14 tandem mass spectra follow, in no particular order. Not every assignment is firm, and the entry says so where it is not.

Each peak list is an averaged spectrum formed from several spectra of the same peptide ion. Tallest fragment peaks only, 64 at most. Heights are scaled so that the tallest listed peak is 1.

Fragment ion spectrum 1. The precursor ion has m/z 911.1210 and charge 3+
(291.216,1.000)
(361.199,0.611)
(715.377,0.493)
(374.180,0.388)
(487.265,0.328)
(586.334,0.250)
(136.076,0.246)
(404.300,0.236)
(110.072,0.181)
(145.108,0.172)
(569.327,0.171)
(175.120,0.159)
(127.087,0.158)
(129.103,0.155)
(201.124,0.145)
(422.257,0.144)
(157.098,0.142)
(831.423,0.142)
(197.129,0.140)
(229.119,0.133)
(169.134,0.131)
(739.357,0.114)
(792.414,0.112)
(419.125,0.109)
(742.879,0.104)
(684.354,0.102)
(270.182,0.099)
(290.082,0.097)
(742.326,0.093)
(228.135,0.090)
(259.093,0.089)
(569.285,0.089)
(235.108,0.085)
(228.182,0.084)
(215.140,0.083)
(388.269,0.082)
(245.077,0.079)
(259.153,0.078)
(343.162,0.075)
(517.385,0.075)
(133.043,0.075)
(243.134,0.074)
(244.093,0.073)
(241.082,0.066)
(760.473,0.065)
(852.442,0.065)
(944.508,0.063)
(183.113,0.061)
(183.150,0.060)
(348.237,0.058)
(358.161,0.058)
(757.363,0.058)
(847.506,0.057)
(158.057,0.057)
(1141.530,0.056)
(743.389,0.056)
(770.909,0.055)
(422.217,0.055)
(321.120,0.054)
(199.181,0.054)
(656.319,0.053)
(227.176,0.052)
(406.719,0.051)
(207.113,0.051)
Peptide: (+144.10)-NDIVEPVISFVEENFIHEDWR
Confidence in the match: 0.90
Modifications: an iTRAQ 4-plex tag on the N-terminus
Monoisotopic mass: 2730.3411 Da
Backbone bonds with an ion: 8 of 20
Peak identities: 110.072 immonium H; 145.108 whole tag; 175.120 y1; 259.153 b1; 358.161 VEE internal; 361.199 y2; 374.180 b2; 487.265 b3; 586.334 b4; 715.377 b5; 742.326 y5

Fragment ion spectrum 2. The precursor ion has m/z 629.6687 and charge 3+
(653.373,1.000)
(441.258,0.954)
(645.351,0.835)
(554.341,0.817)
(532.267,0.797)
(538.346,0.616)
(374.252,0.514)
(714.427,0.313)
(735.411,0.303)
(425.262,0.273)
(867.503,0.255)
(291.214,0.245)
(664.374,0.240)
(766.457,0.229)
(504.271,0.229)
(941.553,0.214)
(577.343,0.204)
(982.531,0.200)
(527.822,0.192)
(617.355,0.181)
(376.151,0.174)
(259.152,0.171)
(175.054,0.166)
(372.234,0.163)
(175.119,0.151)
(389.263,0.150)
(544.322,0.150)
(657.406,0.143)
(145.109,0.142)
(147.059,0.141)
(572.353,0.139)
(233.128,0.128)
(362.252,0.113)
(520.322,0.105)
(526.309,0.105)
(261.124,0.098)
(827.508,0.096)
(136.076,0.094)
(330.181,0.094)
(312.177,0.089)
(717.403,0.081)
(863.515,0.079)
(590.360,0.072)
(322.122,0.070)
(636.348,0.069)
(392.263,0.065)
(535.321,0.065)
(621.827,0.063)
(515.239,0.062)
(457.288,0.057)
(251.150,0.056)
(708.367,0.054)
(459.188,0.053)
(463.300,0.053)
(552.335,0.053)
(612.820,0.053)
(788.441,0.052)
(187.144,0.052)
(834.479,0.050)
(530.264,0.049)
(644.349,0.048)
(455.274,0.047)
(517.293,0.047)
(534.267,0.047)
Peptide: (+144.10)-NLC(+57.02)IPYDTLDILHR
Confidence in the match: 0.99
Modifications: an iTRAQ 4-plex tag on the N-terminus and carbamidomethylation on C3
Monoisotopic mass: 1885.9842 Da
Backbone bonds with an ion: 12 of 13
Peak identities: 136.076 immonium Y; 145.109 whole tag; 175.119 y1; 233.128 PY-CO internal; 251.150 LH internal; 259.152 b1; 261.124 PY internal; 312.177 y2; 372.234 b2; 376.151 PYD internal; 425.262 y3; 504.271 a3; 515.239 b3-NH3; 532.267 b3; 538.346 y4; 612.820 y10-H2O^2; 617.355 a4; 621.827 y10^2; 636.348 y5-NH3; 645.351 b4; 653.373 y5; 766.457 y6; 867.503 y7; 982.531 y8

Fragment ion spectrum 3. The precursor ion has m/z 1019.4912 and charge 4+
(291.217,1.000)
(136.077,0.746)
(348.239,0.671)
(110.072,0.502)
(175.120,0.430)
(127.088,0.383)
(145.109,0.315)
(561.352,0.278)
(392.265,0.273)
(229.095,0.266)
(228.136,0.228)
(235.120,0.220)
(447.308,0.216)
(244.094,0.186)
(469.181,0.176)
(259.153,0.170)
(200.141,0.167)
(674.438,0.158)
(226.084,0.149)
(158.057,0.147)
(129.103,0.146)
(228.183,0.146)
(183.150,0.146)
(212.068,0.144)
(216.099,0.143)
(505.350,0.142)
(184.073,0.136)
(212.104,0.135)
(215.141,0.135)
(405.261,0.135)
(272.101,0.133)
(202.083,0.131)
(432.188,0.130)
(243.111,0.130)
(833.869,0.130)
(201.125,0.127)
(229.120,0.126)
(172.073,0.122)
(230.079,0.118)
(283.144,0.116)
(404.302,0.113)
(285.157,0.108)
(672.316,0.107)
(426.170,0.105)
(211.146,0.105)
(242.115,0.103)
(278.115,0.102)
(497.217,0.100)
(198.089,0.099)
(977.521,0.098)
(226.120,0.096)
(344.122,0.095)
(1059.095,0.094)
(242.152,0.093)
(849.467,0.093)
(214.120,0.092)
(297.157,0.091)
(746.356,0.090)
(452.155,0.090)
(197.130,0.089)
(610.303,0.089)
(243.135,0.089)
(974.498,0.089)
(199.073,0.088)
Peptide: (+144.10)-NISYNINSEIQVHNELLDDIDRDMDETNNLLDR
Confidence in the match: 0.60
Peak identities: 110.072 immonium H; 136.077 immonium Y; 145.109 whole tag; 175.120 y1; 259.153 b1; 746.356 y12^2; 849.467 b6; 974.498 y8

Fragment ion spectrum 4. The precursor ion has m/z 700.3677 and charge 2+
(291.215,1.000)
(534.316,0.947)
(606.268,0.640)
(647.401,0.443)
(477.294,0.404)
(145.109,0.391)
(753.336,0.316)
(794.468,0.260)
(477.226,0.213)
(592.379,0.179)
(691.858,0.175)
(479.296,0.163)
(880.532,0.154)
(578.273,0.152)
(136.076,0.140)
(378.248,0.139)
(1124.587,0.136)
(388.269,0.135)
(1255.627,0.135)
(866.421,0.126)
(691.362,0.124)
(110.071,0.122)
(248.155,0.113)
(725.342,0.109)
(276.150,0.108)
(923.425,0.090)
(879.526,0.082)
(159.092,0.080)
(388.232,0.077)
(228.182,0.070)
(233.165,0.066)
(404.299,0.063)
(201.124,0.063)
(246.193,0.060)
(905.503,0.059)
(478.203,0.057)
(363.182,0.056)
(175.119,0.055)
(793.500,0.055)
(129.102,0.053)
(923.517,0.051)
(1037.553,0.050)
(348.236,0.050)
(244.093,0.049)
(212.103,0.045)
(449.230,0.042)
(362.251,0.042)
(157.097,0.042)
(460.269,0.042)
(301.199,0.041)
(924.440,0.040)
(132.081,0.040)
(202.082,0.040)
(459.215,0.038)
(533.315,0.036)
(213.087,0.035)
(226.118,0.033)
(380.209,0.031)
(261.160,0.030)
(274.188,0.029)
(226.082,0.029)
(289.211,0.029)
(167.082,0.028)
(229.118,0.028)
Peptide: (+144.10)-MSNEFLGWK(+144.10)
Confidence in the match: 0.99
Modifications: an iTRAQ 4-plex tag on the N-terminus and an iTRAQ 4-plex tag on K9
Monoisotopic mass: 1398.7209 Da
Backbone bonds with an ion: 8 of 8
Peak identities: 145.109 whole tag; 159.092 immonium W; 202.082 SN internal; 226.082 NE-H2O internal; 233.165 FL-CO internal; 244.093 NE internal; 248.155 a1; 261.160 FL internal; 274.188 y1-NH3; 276.150 b1; 291.215 y1; 363.182 b2; 449.230 a3; 459.215 b3-H2O; 460.269 y2-NH3; 477.226 b3; 477.294 y2; 534.316 y3; 578.273 a4; 606.268 b4; 647.401 y4; 691.362 precursor-H2O^2; 691.858 precursor-NH3^2; 725.342 a5; 753.336 b5; 794.468 y5; 866.421 b6; 905.503 y6-H2O; 923.517 y6; 1037.553 y7; 1124.587 y8

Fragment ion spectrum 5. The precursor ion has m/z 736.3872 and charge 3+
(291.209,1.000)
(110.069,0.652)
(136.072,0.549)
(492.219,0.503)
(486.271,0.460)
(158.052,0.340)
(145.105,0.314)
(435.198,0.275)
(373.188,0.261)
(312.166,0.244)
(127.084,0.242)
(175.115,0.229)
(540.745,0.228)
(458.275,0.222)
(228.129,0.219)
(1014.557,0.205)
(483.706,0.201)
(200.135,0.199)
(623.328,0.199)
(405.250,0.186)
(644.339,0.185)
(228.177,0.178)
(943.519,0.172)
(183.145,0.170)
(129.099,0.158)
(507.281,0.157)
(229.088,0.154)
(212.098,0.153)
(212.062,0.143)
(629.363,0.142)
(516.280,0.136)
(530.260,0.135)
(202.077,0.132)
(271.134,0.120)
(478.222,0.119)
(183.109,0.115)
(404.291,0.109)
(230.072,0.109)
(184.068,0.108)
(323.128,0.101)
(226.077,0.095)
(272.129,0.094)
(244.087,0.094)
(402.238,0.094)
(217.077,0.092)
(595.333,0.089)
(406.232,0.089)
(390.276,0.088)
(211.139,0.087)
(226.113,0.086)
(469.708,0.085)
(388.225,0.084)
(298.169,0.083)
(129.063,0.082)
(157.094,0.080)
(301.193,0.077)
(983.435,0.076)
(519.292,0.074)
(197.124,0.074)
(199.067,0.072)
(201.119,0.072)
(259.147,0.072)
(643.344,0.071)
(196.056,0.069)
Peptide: (+144.10)-NNIHMDNPLASNLININR
Confidence in the match: 0.99
Modifications: an iTRAQ 4-plex tag on the N-terminus
Monoisotopic mass: 2206.1399 Da
Backbone bonds with an ion: 13 of 17
Peak identities: 110.069 immonium H; 145.105 whole tag; 175.115 y1; 259.147 b1; 272.129 y2-NH3; 312.166 b4^2; 373.188 b2; 402.238 y3; 435.198 b6^2; 458.275 a3; 483.706 b7-NH3^2; 486.271 b3; 492.219 b7^2; 516.280 y4; 540.745 b8^2; 595.333 a4; 623.328 b4; 629.363 y5; 943.519 y8; 983.435 b7; 1014.557 y9

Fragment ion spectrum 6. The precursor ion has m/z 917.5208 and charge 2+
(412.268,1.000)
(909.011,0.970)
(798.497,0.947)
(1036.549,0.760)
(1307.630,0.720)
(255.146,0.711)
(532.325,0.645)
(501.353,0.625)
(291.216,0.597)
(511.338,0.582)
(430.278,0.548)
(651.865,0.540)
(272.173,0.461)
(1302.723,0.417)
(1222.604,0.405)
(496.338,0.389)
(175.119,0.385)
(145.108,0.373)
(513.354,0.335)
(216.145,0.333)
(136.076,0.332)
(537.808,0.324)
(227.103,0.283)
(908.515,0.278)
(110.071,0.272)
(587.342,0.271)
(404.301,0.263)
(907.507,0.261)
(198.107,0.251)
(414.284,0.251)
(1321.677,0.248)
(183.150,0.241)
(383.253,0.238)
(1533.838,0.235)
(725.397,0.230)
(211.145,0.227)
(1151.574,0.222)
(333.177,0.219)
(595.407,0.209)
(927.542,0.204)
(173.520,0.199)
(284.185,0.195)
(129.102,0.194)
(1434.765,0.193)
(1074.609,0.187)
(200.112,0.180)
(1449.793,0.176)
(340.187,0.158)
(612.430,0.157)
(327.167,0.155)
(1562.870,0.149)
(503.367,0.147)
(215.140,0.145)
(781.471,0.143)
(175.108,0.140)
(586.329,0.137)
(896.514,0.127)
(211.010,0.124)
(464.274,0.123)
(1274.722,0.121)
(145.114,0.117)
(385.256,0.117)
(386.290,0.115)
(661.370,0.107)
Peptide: (+144.10)-RVLVADEFVEFLPR
Confidence in the match: 0.99
Modifications: an iTRAQ 4-plex tag on the N-terminus
Monoisotopic mass: 1833.0271 Da
Backbone bonds with an ion: 13 of 13
Peak identities: 145.108 whole tag; 175.119 y1; 183.150 LP-CO internal; 211.145 LP internal; 255.146 y2-NH3; 272.173 y2; 383.253 b2-NH3; 385.256 y3; 464.274 b7^2; 496.338 b3-NH3; 532.325 y4; 537.808 b8^2; 587.342 b9^2; 595.407 b4-NH3; 612.430 b4; 651.865 b10^2; 661.370 y5; 725.397 b11^2; 781.471 b6-NH3; 798.497 b6; 907.507 y7; 908.515 precursor-H2O^2; 909.011 precursor-NH3^2; 927.542 b7; 1036.549 y8; 1074.609 b8; 1151.574 y9; 1222.604 y10; 1274.722 a10; 1302.723 b10; 1321.677 y11; 1434.765 y12; 1449.793 b11; 1533.838 y13; 1562.870 b12

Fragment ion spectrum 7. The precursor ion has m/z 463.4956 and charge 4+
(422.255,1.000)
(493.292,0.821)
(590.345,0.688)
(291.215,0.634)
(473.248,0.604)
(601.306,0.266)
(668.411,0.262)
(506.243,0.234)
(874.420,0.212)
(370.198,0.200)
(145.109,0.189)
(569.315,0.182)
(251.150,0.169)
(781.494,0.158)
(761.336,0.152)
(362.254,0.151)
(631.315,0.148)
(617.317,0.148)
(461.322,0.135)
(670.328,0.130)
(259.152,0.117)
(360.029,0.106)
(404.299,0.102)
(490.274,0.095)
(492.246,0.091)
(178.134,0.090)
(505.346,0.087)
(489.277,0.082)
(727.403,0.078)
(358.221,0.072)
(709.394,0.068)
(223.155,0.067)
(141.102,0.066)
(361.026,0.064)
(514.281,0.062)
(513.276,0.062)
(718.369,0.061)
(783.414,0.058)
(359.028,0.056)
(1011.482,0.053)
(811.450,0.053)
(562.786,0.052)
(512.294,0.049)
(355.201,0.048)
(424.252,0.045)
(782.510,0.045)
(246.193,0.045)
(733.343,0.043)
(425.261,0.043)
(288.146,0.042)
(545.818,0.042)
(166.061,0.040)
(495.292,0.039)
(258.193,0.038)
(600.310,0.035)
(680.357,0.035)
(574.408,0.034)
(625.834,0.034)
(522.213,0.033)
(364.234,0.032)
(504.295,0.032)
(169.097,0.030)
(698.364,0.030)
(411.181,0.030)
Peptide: (+144.10)-NVDQC(+57.02)IHIHPAMK(+144.10)
Confidence in the match: 0.99
Modifications: an iTRAQ 4-plex tag on the N-terminus, carbamidomethylation on C5 and an iTRAQ 4-plex tag on K13
Monoisotopic mass: 1849.9535 Da
Backbone bonds with an ion: 12 of 12
Peak identities: 141.102 PA-CO internal; 145.109 whole tag; 169.097 PA internal; 223.155 IH-CO internal; 251.150 IH internal; 259.152 b1; 291.215 y1; 358.221 b2; 364.234 IHI internal; 411.181 C(+57.02)IH internal; 422.255 y2; 473.248 b3; 489.277 y7^2; 493.292 y3; 506.243 b7^2; 545.818 y8^2; 562.786 b8^2; 590.345 y4; 601.306 b4; 617.317 y9-NH3^2; 625.834 y9^2; 631.315 b9^2; 727.403 y5; 733.343 a5; 761.336 b5; 874.420 b6; 1011.482 b7

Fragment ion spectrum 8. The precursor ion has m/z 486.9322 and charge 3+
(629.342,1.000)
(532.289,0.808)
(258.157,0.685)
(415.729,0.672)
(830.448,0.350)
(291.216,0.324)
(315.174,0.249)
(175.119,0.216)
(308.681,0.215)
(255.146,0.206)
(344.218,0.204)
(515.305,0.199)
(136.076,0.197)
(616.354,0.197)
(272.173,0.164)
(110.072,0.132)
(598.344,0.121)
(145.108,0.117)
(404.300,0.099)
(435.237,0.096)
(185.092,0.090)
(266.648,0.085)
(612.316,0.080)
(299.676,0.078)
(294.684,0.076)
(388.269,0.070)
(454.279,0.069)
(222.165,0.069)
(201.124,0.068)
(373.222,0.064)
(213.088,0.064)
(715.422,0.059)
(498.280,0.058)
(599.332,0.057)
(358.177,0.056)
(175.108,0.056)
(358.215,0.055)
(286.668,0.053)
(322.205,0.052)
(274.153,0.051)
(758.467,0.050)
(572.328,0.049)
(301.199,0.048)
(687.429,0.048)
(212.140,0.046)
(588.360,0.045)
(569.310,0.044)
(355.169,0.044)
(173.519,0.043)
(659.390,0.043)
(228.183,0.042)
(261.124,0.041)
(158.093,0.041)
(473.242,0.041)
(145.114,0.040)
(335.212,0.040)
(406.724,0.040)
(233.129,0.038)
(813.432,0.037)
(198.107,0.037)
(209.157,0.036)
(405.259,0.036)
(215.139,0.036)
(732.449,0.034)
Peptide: (+144.10)-RVDTVDPPYPR
Confidence in the match: 0.99
Modifications: an iTRAQ 4-plex tag on the N-terminus
Monoisotopic mass: 1457.7749 Da
Backbone bonds with an ion: 8 of 10
Peak identities: 136.076 immonium Y; 145.108 whole tag; 158.093 y1-NH3; 175.119 y1; 185.092 DP-CO internal; 201.124 TV internal; 213.088 DP internal; 233.129 PY-CO internal; 255.146 y2-NH3; 258.157 b3^2; 261.124 PY internal; 266.648 y4^2; 272.173 y2; 299.676 b4-H2O^2; 308.681 b4^2; 315.174 y5^2; 358.177 PPY internal; 358.215 b5^2; 406.724 b6-H2O^2; 415.729 b6^2; 435.237 y3; 498.280 b3-NH3; 515.305 b3; 532.289 y4; 588.360 a4; 598.344 b4-H2O; 599.332 b4-NH3; 612.316 y5-NH3; 616.354 b4; 629.342 y5; 687.429 a5; 715.422 b5; 830.448 b6

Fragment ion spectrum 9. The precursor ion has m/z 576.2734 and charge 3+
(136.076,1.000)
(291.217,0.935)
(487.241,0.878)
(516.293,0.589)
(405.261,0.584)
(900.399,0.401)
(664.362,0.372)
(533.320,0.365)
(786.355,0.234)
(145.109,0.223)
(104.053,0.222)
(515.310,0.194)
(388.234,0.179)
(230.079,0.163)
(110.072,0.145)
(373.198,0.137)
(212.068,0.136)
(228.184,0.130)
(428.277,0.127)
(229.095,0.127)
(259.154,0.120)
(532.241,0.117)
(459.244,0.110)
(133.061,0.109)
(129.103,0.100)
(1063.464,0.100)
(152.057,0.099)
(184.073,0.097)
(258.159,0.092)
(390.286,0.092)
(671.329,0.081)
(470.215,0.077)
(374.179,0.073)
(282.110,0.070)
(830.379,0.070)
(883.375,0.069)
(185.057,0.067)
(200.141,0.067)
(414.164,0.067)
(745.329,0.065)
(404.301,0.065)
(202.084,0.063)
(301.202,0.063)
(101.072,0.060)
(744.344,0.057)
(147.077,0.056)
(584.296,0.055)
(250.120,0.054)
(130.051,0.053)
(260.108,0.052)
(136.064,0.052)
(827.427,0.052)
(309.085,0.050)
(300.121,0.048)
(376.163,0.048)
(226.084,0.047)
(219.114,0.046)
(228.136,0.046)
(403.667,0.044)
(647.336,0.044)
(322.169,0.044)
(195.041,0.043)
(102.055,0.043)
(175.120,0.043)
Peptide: (+144.10)-NNNPSDNYMQNK(+144.10)
Confidence in the match: 0.99
Modifications: an iTRAQ 4-plex tag on the N-terminus and an iTRAQ 4-plex tag on K12
Monoisotopic mass: 1725.7984 Da
Backbone bonds with an ion: 11 of 11
Peak identities: 101.072 immonium Q; 104.053 immonium M; 136.076 immonium Y; 145.109 whole tag; 202.084 DN-CO internal; 229.095 NN internal; 230.079 DN internal; 259.154 b1; 260.108 MQ internal; 282.110 PSD-H2O internal; 291.217 y1; 300.121 PSD internal; 373.198 b2; 388.234 y2-NH3; 405.261 y2; 414.164 NPSD internal; 459.244 a3; 470.215 b3-NH3; 487.241 b3; 515.310 y3-H2O; 516.293 y3-NH3; 533.320 y3; 584.296 b4; 647.336 y4-NH3; 664.362 y4; 671.329 b5; 786.355 b6; 827.427 y5; 883.375 b7-NH3; 900.399 b7; 1063.464 b8

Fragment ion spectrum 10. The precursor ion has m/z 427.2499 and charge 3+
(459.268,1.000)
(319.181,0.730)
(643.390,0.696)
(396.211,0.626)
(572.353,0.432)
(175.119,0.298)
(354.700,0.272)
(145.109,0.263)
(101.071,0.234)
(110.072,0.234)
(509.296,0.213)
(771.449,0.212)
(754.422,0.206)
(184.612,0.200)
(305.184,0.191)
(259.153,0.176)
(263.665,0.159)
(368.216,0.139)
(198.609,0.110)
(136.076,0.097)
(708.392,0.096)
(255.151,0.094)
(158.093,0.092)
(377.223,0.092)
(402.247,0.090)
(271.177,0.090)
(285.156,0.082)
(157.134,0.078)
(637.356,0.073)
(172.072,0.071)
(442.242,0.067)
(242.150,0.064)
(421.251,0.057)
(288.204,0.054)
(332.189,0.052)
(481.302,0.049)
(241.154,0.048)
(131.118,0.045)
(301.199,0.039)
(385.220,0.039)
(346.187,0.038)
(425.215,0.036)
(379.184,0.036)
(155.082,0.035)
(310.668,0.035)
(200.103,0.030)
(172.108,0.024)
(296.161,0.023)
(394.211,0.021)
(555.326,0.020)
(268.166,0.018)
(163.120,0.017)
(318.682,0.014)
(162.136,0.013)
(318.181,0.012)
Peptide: (+144.10)-NHLQAIGNLR
Confidence in the match: 0.99
Modifications: an iTRAQ 4-plex tag on the N-terminus
Monoisotopic mass: 1278.7279 Da
Backbone bonds with an ion: 9 of 9
Peak identities: 101.071 immonium Q; 110.072 immonium H; 145.109 whole tag; 158.093 y1-NH3; 172.072 GN internal; 172.108 QA-CO internal; 175.119 y1; 198.609 b2^2; 200.103 QA internal; 242.150 LQ internal; 255.151 b3^2; 259.153 b1; 271.177 y2-NH3; 285.156 IGN internal; 288.204 y2; 310.668 b4-NH3^2; 319.181 b4^2; 346.187 b5-NH3^2; 354.700 b5^2; 368.216 a2; 379.184 b2-NH3; 385.220 y3-NH3; 396.211 b2; 402.247 y3; 421.251 precursor-H2O^3; 442.242 y4-NH3; 459.268 y4; 481.302 a3; 509.296 b3; 555.326 y5-NH3; 572.353 y5; 637.356 b4; 643.390 y6; 708.392 b5; 754.422 y7-NH3; 771.449 y7

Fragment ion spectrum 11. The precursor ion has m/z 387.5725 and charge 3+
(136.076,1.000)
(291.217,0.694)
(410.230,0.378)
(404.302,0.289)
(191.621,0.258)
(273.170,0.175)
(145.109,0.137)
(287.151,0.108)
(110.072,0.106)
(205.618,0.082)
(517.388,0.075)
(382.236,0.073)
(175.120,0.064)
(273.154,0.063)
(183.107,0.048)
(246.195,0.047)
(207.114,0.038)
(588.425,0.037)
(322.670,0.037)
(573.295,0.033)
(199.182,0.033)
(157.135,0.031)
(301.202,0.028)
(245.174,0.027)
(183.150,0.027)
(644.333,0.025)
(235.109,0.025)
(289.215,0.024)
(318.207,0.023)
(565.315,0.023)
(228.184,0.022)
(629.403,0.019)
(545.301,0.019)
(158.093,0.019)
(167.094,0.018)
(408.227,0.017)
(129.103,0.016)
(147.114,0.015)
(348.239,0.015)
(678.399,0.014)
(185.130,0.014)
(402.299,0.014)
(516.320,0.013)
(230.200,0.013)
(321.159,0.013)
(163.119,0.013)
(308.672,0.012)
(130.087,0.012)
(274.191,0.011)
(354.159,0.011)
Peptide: (+144.10)-QHYALIK(+144.10)
Confidence in the match: 0.99
Modifications: an iTRAQ 4-plex tag on the N-terminus and an iTRAQ 4-plex tag on K7
Monoisotopic mass: 1159.6957 Da
Backbone bonds with an ion: 6 of 6
Peak identities: 110.072 immonium H; 136.076 immonium Y; 145.109 whole tag; 157.135 AL-CO internal; 185.130 AL internal; 205.618 b2^2; 207.114 YA-CO internal; 235.109 YA internal; 245.174 a1; 273.170 b1; 274.191 y1-NH3; 287.151 b3^2; 291.217 y1; 322.670 b4^2; 382.236 a2; 404.302 y2; 410.230 b2; 517.388 y3; 545.301 a3; 573.295 b3; 588.425 y4; 644.333 b4

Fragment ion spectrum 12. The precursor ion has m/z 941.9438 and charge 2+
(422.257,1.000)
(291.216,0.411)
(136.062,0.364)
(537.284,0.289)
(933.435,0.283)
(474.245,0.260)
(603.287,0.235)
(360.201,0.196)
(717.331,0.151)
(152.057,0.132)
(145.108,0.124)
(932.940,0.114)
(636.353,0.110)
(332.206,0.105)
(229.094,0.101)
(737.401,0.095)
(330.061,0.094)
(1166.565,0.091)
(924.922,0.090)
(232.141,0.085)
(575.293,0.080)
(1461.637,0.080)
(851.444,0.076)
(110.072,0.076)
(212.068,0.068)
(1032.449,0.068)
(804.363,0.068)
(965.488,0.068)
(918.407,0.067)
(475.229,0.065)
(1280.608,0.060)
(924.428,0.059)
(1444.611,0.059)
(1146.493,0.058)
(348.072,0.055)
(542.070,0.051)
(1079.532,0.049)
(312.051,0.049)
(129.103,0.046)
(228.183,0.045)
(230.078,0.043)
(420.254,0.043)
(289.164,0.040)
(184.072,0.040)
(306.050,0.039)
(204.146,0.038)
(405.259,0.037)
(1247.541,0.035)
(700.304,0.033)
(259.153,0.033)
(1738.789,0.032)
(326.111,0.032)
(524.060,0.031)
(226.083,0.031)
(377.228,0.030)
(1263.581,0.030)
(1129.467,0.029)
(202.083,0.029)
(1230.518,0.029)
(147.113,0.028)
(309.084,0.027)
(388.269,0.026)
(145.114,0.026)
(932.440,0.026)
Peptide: (+144.10)-SGANENSNNNTVDMK(+144.10)
Confidence in the match: 0.99
Modifications: an iTRAQ 4-plex tag on the N-terminus and an iTRAQ 4-plex tag on K15
Monoisotopic mass: 1881.8730 Da
Backbone bonds with an ion: 14 of 14
Peak identities: 145.108 whole tag; 184.072 NS-H2O internal; 202.083 NS internal; 204.146 a1; 229.094 NN internal; 232.141 b1; 289.164 b2; 291.216 y1; 332.206 a3; 360.201 b3; 422.257 y2; 474.245 b4; 537.284 y3; 575.293 a5; 603.287 b5; 636.353 y4; 700.304 b6-NH3; 717.331 b6; 737.401 y5; 804.363 b7; 851.444 y6; 918.407 b8; 932.940 precursor-H2O^2; 933.435 precursor-NH3^2; 965.488 y7; 1032.449 b9; 1079.532 y8; 1129.467 b10-NH3; 1146.493 b10; 1166.565 y9; 1230.518 b11-NH3; 1247.541 b11; 1263.581 y10-NH3; 1280.608 y10; 1444.611 b13-NH3; 1461.637 b13

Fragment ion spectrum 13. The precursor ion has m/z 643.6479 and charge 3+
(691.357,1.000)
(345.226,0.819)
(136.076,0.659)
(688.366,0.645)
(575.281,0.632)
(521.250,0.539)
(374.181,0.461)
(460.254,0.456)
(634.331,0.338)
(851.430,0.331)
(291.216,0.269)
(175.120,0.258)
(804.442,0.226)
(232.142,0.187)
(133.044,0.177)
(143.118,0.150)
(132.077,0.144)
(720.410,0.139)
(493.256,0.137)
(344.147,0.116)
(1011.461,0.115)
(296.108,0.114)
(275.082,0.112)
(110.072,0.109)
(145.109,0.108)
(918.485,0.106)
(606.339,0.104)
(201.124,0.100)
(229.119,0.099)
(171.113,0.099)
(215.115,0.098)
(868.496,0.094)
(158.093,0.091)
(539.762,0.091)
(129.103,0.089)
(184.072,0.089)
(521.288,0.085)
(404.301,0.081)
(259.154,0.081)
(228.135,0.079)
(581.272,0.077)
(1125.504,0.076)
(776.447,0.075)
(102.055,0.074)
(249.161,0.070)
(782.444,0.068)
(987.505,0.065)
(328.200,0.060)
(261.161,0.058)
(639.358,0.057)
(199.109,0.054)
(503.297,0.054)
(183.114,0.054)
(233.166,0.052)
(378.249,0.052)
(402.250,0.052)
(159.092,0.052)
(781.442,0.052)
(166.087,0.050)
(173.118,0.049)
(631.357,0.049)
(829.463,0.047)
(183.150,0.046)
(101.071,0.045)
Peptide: (+144.10)-NDFLGINC(+57.02)YIDDIGR
Confidence in the match: 0.99
Modifications: an iTRAQ 4-plex tag on the N-terminus and carbamidomethylation on C8
Monoisotopic mass: 1927.9220 Da
Backbone bonds with an ion: 14 of 14
Peak identities: 133.044 immonium C(cam); 136.076 immonium Y; 143.118 LG-CO internal; 145.109 whole tag; 158.093 y1-NH3; 171.113 LG internal; 173.118 y3^2; 175.120 y1; 201.124 ID-CO internal; 215.115 y2-NH3; 228.135 IN internal; 229.119 ID internal; 232.142 y2; 233.166 FL-CO internal; 259.154 b1; 261.161 FL internal; 275.082 NC(+57.02) internal; 328.200 y3-NH3; 344.147 IDD internal; 345.226 y3; 374.181 b2; 460.254 y4; 493.256 a3; 521.250 b3; 575.281 y5; 606.339 a4; 634.331 b4; 688.366 y6; 691.357 b5; 776.447 a6; 804.442 b6; 851.430 y7; 918.485 b7; 1011.461 y8; 1125.504 y9

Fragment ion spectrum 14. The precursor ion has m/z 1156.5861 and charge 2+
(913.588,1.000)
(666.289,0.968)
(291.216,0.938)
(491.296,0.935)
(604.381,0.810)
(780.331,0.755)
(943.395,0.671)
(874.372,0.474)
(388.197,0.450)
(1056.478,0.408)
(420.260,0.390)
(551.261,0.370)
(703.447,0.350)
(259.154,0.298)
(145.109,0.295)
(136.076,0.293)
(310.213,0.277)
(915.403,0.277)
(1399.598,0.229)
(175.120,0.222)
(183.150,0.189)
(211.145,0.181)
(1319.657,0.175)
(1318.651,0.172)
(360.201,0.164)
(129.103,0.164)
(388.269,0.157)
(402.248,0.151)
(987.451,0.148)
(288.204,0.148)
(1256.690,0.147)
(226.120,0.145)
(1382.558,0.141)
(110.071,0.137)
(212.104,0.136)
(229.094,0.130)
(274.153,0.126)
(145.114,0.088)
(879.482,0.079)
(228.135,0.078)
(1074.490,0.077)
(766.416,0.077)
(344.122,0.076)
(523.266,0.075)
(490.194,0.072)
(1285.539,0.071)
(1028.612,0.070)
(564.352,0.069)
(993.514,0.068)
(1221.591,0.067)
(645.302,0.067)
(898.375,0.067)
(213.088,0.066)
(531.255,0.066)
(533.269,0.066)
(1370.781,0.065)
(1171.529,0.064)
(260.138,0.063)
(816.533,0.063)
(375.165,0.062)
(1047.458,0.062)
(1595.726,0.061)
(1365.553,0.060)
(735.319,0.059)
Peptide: (+144.10)-NEYDNYLNNDPLVIAEK(+144.10)
Confidence in the match: 0.99
Modifications: an iTRAQ 4-plex tag on the N-terminus and an iTRAQ 4-plex tag on K17
Monoisotopic mass: 2311.1576 Da
Backbone bonds with an ion: 15 of 16
Peak identities: 136.076 immonium Y; 145.109 whole tag; 183.150 PL-CO internal; 211.145 PL internal; 213.088 DP internal; 228.135 LN internal; 229.094 NN internal; 259.154 b1; 291.216 y1; 310.213 PLV internal; 344.122 NND internal; 360.201 a2; 388.197 b2; 402.248 y2-H2O; 420.260 y2; 491.296 y3; 523.266 a3; 551.261 b3; 604.381 y4; 666.289 b4; 703.447 y5; 780.331 b5; 816.533 y6; 913.588 y7; 915.403 a6; 943.395 b6; 1028.612 y8; 1056.478 b7; 1256.690 y10; 1382.558 b10-NH3; 1399.598 b10

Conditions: Material from Plasmodium falciparum was analysed. Fragmentation: HCD.